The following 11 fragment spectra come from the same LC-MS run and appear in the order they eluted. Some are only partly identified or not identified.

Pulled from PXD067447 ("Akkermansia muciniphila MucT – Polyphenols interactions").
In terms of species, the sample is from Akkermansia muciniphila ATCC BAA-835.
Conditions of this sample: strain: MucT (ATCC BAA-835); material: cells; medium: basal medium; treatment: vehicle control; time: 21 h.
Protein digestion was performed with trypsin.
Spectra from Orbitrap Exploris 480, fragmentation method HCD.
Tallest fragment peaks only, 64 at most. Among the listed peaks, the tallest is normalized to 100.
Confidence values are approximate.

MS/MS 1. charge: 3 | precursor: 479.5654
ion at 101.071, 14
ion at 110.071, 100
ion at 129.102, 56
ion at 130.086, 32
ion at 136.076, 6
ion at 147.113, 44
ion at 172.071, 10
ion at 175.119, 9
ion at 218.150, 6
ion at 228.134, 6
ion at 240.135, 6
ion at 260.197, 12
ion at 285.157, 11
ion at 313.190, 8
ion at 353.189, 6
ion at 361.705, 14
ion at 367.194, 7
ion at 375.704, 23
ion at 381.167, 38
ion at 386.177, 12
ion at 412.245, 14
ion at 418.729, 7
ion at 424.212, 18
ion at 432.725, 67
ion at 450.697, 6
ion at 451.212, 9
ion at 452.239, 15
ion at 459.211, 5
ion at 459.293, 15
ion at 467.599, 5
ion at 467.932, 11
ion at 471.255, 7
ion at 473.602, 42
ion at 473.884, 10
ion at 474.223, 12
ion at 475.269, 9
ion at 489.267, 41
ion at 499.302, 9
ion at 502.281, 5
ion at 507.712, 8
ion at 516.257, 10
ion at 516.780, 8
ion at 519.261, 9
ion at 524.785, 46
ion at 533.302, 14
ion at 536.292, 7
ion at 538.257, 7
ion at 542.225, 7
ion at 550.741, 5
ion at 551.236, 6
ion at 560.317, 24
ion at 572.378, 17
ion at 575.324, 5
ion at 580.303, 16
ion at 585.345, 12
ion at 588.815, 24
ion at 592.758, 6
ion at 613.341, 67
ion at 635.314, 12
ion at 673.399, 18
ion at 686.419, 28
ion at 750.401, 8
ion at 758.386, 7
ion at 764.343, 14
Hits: none found
Neutral mass: 1435.674 Da

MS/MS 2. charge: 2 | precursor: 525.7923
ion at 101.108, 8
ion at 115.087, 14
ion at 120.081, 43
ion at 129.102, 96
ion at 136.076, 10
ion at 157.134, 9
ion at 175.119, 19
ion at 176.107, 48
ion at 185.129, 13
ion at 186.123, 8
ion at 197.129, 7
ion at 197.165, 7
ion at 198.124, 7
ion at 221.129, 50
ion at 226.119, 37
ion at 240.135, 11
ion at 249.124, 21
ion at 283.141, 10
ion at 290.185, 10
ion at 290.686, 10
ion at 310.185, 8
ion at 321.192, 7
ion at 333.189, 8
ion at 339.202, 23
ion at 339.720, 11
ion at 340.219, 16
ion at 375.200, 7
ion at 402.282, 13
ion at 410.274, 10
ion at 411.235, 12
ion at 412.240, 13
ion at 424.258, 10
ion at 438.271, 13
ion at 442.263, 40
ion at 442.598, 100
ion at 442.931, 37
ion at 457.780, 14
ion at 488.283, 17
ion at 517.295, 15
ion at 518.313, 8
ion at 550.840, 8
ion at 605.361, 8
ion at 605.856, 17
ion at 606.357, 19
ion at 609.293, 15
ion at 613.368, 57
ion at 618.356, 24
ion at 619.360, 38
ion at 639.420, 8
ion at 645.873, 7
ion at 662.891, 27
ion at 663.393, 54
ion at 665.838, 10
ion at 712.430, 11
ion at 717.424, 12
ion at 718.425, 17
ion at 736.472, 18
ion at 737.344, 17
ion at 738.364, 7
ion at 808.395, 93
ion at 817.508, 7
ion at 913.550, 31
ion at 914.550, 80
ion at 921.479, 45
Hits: {"KLAQFEASR as its M+1 isotope": 0.99}
Elemental formula: C46H76N14O14; Calculated mass: 1048.5665 Da; Protein match: Formate--tetrahydrofolate ligase (fhs, B2UN63); Location: 472-480; Neutral mass: 1049.570 Da (M+1 peak)
Peak identities:
* 101.108 = a1
* 120.081 = imm F
* 175.119 = y1
* 333.189 = y3
* 424.258 = b4-NH3
* 609.293 = y5
* 808.395 = y7
* 921.479 = y8

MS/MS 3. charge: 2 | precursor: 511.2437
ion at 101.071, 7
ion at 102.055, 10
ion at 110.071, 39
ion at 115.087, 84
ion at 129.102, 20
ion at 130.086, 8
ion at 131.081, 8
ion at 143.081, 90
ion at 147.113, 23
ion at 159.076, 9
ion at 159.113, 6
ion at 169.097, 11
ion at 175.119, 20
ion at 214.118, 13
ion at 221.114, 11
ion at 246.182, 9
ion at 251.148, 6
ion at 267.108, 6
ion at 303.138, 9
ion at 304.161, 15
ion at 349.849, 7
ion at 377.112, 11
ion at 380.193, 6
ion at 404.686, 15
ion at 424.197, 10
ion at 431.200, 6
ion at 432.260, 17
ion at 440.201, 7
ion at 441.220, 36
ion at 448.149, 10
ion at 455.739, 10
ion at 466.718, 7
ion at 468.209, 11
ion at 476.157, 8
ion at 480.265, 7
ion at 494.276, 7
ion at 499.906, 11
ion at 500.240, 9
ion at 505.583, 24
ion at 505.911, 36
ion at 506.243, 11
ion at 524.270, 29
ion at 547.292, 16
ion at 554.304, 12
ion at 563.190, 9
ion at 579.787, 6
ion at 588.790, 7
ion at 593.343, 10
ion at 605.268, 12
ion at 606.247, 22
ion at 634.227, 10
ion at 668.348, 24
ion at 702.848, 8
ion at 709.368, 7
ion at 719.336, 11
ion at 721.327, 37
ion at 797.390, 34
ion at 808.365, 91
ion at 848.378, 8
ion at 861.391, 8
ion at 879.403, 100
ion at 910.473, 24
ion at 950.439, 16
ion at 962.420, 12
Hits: {"AAASC[+71.0371]DWVK": 0.90}
Elemental formula: C44H68N12O14S; Calculated mass: 1020.4699 Da; Protein match: oligopeptidase A (Amuc_2167, B2UPU6); Location: 113-121; Neutral mass: 1020.473 Da
Peak identities:
* 115.087 = a2
* 129.102 = y1-H2O
* 130.086 = y1-NH3
* 131.081 = AS-CO internal
* 143.081 = b2
* 147.113 = y1
* 159.076 = AS internal
* 214.118 = b3
* 246.182 = y2
* 377.112 = SC[+71.0371]D internal
* 404.686 = y6++
* 431.200 = y7-H2O++
* 432.260 = y3
* 440.201 = y7++
* 448.149 = ASC[+71.0371]D internal
* 466.718 = y8-H2O++
* 476.157 = C[+71.0371]DW internal
* 547.292 = y4
* 563.190 = SC[+71.0371]DW internal
* 721.327 = y5
* 808.365 = y6
* 861.391 = y7-H2O
* 879.403 = y7
* 950.439 = y8

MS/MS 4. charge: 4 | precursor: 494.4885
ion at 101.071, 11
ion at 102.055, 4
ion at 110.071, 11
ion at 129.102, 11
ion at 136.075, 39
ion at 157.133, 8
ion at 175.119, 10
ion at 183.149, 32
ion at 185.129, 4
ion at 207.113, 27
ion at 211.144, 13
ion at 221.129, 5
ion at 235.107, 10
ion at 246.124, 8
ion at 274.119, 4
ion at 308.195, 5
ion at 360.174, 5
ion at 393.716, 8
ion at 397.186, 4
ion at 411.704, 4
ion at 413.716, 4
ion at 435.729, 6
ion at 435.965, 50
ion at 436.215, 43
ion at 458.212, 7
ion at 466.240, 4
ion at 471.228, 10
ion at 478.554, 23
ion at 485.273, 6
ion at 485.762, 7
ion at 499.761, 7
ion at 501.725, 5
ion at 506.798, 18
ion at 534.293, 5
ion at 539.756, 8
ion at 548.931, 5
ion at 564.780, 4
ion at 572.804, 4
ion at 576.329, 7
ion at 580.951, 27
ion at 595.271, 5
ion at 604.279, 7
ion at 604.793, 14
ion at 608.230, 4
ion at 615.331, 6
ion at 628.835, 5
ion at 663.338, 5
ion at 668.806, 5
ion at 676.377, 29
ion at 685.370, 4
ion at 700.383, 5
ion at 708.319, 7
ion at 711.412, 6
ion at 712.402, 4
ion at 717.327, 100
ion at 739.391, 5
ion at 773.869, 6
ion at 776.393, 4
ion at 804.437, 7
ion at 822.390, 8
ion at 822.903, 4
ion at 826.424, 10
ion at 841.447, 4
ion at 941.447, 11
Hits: {"YAPPIPEEHDSYC[+71.0371]VKR": 0.75}
Neutral mass: 1973.925 Da
Peak identities:
* 102.055 = imm E
* 110.071 = imm H
* 136.075 = imm Y
* 175.119 = y1
* 183.149 = PI-CO internal
* 207.113 = a2
* 211.144 = PI internal
* 235.107 = b2
* 308.195 = PPI internal
* 360.174 = y8+++
* 411.704 = y13++++
* 413.716 = y6++
* 435.965 = y14++++
* 436.215 = y14++++ M+1
* 471.228 = y7++
* 478.554 = y11+++
* 534.293 = PPIPE internal
* 539.756 = y8++
* 576.329 = y4
* 580.951 = y14+++
* 595.271 = y9-H2O++
* 604.279 = y9++
* 608.230 = PEEHD internal
* 663.338 = PPIPEE internal
* 668.806 = y10++
* 708.319 = y11-H2O++
* 717.327 = y11++
* 739.391 = y5
* 773.869 = y12++
* 822.390 = y13++
* 826.424 = y6
* 941.447 = y7

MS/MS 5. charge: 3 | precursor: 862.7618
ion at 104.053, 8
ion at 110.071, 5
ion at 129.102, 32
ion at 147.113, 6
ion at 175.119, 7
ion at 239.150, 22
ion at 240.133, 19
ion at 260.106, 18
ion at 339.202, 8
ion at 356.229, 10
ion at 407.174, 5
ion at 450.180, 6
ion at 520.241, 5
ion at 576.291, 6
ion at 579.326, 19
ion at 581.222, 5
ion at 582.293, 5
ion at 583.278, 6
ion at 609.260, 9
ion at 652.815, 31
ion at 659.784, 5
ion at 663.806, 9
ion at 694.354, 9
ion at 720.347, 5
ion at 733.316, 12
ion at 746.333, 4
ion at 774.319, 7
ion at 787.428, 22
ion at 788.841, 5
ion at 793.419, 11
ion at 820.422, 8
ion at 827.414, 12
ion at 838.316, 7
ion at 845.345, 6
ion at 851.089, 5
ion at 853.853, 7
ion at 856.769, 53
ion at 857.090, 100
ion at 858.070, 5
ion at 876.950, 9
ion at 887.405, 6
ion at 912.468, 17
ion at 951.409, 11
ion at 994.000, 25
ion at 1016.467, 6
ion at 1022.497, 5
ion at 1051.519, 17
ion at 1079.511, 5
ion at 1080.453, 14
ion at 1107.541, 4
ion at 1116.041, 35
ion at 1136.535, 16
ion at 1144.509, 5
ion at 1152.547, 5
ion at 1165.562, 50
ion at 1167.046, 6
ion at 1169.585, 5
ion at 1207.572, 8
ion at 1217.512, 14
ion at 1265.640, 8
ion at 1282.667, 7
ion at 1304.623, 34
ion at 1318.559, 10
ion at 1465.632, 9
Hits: no confident match
Neutral mass: 2585.264 Da

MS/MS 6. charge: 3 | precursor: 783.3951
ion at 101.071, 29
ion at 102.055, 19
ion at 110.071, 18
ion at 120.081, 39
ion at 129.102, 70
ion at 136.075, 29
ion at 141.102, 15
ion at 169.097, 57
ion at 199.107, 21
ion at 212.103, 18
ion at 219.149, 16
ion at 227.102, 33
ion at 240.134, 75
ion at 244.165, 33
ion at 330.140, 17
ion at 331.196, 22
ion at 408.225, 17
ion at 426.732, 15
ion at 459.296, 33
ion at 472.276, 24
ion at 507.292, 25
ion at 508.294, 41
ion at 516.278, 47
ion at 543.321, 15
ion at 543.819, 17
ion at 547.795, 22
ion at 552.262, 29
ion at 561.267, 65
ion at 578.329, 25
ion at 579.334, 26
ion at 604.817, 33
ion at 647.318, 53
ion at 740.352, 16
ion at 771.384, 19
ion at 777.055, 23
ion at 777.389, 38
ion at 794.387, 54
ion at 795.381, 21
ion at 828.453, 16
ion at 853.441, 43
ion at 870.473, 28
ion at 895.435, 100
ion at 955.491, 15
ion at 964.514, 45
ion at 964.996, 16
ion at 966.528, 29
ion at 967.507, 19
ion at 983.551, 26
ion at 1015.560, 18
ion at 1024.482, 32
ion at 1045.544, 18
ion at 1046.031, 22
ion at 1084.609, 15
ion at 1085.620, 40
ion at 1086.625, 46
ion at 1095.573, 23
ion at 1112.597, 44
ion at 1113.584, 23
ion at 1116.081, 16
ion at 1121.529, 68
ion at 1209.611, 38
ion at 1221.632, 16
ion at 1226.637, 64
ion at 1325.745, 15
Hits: {"QETERLLLENPETFMGQSPK as its M+1 isotope": 0.99}
Elemental formula: C101H163N27O35S; Calculated mass: 2346.1526 Da; Protein match: TatD-related deoxyribonuclease (Amuc_0988, B2UQT2); Location: 245-264; Neutral mass: 2347.163 Da (M+1 peak)
Peak identities:
* 101.071 = a1
* 102.055 = imm E
* 120.081 = imm F
* 129.102 = y1-H2O
* 199.107 = PE-CO internal
* 212.103 = NP internal
* 227.102 = PE internal
* 244.165 = y2
* 331.196 = y3
* 426.732 = b7-H2O++
* 516.278 = y5
* 547.795 = b9-H2O++
* 552.262 = y10-H2O++
* 561.267 = y10++
* 604.817 = b10-H2O++
* 647.318 = y6
* 740.352 = b6-NH3
* 777.055 = parent-H2O+++
* 777.389 = b13++
* 794.387 = y7
* 853.441 = b7-NH3
* 870.473 = b7
* 895.435 = y8
* 966.528 = b8-NH3
* 983.551 = b8
* 1024.482 = y9
* 1095.573 = b9-NH3
* 1112.597 = b9
* 1121.529 = y10
* 1209.611 = b10-NH3
* 1226.637 = b10

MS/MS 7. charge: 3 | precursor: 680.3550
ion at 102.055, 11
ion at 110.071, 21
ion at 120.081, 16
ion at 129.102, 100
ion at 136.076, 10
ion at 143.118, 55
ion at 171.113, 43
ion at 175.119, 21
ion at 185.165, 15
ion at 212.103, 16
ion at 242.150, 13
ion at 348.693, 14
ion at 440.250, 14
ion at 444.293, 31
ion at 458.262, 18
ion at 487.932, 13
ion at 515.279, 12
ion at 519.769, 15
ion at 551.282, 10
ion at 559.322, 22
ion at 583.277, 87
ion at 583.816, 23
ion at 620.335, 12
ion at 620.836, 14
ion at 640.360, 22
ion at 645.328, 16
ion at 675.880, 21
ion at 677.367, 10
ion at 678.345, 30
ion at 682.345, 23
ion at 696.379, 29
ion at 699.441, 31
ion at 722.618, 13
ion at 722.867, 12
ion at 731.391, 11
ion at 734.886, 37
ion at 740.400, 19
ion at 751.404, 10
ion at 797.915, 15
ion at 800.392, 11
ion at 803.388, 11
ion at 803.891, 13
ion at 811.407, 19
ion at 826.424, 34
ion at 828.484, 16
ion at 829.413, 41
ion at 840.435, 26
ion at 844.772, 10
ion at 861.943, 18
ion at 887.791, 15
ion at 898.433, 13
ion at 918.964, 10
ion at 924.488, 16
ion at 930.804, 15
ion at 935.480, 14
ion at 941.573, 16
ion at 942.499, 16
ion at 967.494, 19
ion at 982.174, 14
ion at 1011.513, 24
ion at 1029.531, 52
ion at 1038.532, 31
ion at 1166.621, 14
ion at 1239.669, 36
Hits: {"AVASANATNPISIFVPC[+71.0371]HR": 0.70}
Neutral mass: 2038.043 Da
Peak identities:
* 110.071 = imm H
* 120.081 = imm F
* 143.118 = a2
* 171.113 = b2
* 175.119 = y1
* 242.150 = b3
* 583.277 = y4
* 620.335 = y10++
* 620.836 = y10++ M+1
* 682.345 = y5
* 800.392 = b9
* 829.413 = y6
* 942.499 = y7
* 1011.513 = y8-H2O
* 1029.531 = y8
* 1239.669 = y10

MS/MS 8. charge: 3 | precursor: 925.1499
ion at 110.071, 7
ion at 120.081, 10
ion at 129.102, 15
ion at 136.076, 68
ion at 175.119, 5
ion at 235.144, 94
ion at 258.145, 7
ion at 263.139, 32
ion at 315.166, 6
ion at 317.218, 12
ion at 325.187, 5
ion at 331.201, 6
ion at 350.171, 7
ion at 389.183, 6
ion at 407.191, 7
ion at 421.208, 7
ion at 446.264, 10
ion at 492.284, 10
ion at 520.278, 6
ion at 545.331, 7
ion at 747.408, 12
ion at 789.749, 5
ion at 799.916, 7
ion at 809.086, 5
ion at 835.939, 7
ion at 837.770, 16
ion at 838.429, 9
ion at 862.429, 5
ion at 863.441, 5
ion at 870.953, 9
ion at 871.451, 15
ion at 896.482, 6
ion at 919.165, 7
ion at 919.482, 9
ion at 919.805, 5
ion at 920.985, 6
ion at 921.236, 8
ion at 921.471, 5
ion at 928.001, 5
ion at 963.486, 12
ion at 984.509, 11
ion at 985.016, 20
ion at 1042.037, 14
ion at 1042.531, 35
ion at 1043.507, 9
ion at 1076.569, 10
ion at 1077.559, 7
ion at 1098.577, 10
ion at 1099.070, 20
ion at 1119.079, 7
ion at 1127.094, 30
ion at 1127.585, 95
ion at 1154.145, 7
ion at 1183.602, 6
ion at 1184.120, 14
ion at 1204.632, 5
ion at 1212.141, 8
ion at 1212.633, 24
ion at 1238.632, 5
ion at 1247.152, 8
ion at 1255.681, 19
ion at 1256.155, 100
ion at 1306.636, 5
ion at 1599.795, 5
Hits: {"YVSGLGLDN[+0.9840]IAAHEQKLTDMAVEGLK": 0.70, "YVSGLGLDNIAAHEQ[+0.9840]KLTDMAVEGLK": 0.15, "YVSGLGLDNIAAHEQKLTDMAVEGLK as its M+1 isotope": 0.05}
Either deamidation, or the instrument picked a heavier isotope.
Protein match: Cysteine desulfurase (Amuc_0193, B2UM88); Location: 294-319; Neutral mass: 2772.428 Da
Peak identities for the leading candidate:
* 110.071 = imm H
* 129.102 = y1-H2O
* 136.076 = imm Y
* 235.144 = a2
* 258.145 = SGL internal
* 263.139 = b2
* 315.166 = SGLG internal
* 317.218 = y3
* 350.171 = b3
* 389.183 = b4-H2O
* 407.191 = b4
* 446.264 = y4
* 492.284 = a5
* 520.278 = b5
* 545.331 = y5
* 747.408 = y7
* 799.916 = y14++
* 837.770 = y24+++
* 862.429 = y8
* 870.953 = y16++
* 871.451 = y16++ M+1
* 919.482 = parent-NH3+++
* 963.486 = y9
* 985.016 = y18++
* 1042.531 = y19++
* 1076.569 = y10
* 1099.070 = y20++
* 1119.079 = y21-NH3++
* 1127.585 = y21++
* 1184.120 = y22++
* 1212.633 = y23++
* 1247.152 = y24-H2O++
* 1256.155 = y24++

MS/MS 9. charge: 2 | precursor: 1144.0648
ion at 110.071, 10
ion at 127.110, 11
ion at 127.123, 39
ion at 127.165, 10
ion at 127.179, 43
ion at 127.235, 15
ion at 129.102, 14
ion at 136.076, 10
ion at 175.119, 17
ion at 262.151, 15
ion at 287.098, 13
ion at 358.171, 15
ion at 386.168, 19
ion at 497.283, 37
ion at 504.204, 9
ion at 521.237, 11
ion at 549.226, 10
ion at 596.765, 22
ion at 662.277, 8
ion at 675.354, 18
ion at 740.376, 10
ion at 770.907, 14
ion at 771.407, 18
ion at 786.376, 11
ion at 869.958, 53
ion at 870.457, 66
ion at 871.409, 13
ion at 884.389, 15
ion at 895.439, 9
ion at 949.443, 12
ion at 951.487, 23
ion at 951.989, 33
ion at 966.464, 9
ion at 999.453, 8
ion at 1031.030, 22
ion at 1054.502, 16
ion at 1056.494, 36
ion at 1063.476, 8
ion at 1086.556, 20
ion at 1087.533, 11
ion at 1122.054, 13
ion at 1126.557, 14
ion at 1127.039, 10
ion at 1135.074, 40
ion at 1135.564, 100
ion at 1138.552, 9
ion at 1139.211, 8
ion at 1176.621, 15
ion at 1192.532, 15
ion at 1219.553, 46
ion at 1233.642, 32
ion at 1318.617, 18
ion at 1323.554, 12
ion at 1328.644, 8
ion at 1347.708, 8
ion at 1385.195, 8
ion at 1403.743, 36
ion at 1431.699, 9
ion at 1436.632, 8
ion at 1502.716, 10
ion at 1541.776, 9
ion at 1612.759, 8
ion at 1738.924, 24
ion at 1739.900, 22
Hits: {"N[+0.9840]GNVYPTHGLGPIAQYMNLAR": 0.98}
Elemental formula: C101H155N29O30S; Calculated mass: 2286.1215 Da; Protein match: Glycosyl hydrolase family 109 protein 1 (Amuc_0017, B2UL75); Location: 260-280; Neutral mass: 2286.115 Da
Peak identities:
* 110.071 = imm H
* 136.076 = imm Y
* 175.119 = y1
* 287.098 = b3
* 358.171 = a4
* 386.168 = b4
* 521.237 = a5
* 549.226 = b5
* 770.907 = y14++
* 771.407 = y14++ M+1
* 869.958 = y16++
* 870.457 = y16++ M+1
* 884.389 = b8
* 895.439 = y7
* 951.487 = y17++
* 951.989 = y17++ M+1
* 1054.502 = b10
* 1086.556 = y20++
* 1135.074 = parent-H2O++
* 1135.564 = parent-NH3++
* 1176.621 = y10
* 1233.642 = y11
* 1403.743 = y13
* 1738.924 = y16

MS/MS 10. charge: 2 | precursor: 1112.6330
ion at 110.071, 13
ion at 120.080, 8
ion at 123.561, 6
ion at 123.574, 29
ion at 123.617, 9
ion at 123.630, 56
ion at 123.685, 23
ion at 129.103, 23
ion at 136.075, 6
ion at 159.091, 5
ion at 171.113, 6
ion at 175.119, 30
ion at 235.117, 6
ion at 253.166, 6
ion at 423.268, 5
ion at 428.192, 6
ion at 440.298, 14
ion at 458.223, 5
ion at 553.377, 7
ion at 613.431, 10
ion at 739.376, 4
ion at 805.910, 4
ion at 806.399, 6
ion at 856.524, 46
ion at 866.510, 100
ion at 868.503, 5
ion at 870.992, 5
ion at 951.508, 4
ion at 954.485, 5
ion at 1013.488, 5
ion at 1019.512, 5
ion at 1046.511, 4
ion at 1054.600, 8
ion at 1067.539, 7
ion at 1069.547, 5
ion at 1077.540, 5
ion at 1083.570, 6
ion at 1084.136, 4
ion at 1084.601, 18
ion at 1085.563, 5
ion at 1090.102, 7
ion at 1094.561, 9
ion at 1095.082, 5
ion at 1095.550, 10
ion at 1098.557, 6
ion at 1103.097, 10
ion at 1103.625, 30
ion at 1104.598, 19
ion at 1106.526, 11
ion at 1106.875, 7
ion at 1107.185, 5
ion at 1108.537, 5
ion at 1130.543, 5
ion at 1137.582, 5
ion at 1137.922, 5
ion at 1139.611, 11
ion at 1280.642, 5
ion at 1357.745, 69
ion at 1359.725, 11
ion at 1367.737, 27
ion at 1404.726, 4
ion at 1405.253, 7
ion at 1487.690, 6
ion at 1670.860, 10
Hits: {"AVLRLPTDAFPADNELLLVR as its M+1 isotope": 0.90}
Elemental formula: C101H167N27O29; Calculated mass: 2222.2423 Da; Protein match: Aerotolerance regulator N-terminal domain-containing protein (Amuc_1165, B2URA5); Location: 276-295; Neutral mass: 2223.251 Da (M+1 peak)
Peak identities:
* 120.080 = imm F
* 171.113 = b2
* 175.119 = y1
* 423.268 = b4-NH3
* 440.298 = b4
* 553.377 = b5
* 613.431 = y5
* 805.910 = b15++
* 856.524 = y7
* 866.510 = b8
* 1084.601 = b10
* 1103.625 = parent-NH3++
* 1357.745 = y12
* 1367.737 = b13
* 1670.860 = y15

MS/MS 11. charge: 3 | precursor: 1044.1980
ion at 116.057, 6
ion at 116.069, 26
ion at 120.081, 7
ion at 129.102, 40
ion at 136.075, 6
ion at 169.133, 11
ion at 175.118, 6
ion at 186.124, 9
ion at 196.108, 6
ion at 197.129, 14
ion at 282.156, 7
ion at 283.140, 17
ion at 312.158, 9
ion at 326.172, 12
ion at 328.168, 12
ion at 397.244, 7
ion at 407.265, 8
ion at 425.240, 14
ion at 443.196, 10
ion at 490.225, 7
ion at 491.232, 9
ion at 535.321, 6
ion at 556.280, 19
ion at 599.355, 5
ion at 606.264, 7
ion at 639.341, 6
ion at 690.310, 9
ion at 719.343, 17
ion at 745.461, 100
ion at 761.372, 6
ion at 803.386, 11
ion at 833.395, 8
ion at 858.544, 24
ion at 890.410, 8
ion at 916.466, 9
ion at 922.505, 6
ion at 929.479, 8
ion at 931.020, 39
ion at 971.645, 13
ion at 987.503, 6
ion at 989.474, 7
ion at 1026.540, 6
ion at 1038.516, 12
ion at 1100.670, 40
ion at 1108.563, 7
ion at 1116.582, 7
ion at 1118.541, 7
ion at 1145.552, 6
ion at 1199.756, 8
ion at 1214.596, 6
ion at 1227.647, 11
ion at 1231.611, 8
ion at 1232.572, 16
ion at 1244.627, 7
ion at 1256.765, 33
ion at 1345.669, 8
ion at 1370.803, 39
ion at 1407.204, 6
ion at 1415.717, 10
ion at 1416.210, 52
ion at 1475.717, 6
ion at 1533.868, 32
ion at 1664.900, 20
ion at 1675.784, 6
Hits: {"NGKPELAIDFEKLEAELSNDILAEGEER as its M+1 isotope": 0.90}
Elemental formula: C135H217N35O50; Calculated mass: 3128.5514 Da; Protein match: site-specific DNA-methyltransferase (adenine-specific) (Amuc_1521, B2ULF5); Location: 34-61; Neutral mass: 3129.572 Da (M+1 peak)
Peak identities:
* 120.081 = imm F
* 175.118 = y1
* 282.156 = b3-H2O
* 283.140 = b3-NH3
* 490.225 = y4
* 639.341 = b6
* 690.310 = y6
* 803.386 = y7
* 916.466 = y8
* 1145.552 = y10
* 1214.596 = b11
* 1232.572 = y11
* 1345.669 = y12
* 1407.204 = y25-NH3++
* 1415.717 = y25++
* 1416.210 = y25++ M+1